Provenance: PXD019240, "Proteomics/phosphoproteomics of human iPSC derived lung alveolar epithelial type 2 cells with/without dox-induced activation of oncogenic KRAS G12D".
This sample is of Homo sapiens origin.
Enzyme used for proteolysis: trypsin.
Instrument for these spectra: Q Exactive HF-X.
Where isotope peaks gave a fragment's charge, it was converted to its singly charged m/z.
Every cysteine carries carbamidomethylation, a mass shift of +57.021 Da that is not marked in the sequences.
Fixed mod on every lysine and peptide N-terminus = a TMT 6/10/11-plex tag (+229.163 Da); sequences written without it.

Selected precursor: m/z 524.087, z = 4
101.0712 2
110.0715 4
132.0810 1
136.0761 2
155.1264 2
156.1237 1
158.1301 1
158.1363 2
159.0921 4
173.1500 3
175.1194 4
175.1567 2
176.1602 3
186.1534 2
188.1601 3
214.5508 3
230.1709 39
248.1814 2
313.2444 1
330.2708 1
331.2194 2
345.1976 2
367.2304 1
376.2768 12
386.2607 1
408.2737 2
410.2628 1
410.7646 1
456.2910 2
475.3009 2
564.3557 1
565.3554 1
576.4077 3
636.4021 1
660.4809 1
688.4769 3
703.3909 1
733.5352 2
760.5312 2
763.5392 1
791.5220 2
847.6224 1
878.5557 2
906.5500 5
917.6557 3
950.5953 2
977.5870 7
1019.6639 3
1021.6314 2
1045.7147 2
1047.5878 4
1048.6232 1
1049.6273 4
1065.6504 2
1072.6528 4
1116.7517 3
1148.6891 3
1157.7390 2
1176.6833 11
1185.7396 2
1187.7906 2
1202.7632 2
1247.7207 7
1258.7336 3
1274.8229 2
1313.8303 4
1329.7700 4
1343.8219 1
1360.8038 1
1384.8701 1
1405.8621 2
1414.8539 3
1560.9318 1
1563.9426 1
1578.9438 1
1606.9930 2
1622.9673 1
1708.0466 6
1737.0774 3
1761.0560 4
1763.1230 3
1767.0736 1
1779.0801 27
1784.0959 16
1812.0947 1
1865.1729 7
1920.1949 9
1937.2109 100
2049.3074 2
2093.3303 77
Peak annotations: [(376.2768, "y1 +K"), (733.5352, "y2 +K"), (917.6557, "y4 +AL"), (1045.7147, "y5 +Q"), (1116.7517, "y6 +A"), (1187.7906, "y7 +A"), (1274.8229, "y8 +S"), (1405.8621, "y9 +M"), (1763.1230, "y10 +K"), (331.2194, "b1 +T"), (688.4769, "b2 +K"), (410.2628, "b3^2 +M"), (906.5500, "b4 +S"), (977.5870, "b5 +A"), (1048.6232, "b6 +A"), (1176.6833, "b7 +Q"), (1247.7207, "b8 +A"), (1360.8038, "b9 +L"), (660.4809, "a2"), (791.5220, "a3"), (878.5557, "a4"), (1148.6891, "a7"), (2093.3303, "p"), (101.0712, "immonium Q"), (230.1709, "cleaved tag")]
Leading candidate: TKMSAAQALKK
Certainty: good
Not ruled out: none in contention
PTMs: only the fixed ones
Elemental formula: C82[13C]16H173N19[15N]4O23S
Theoretical neutral mass: 2092.3214 Da
Matched intensity: 40%
Bond coverage: 10 of 10
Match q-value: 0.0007
Species: Homo sapiens
Observed mass: 2092.319 Da
Order taken from the database: none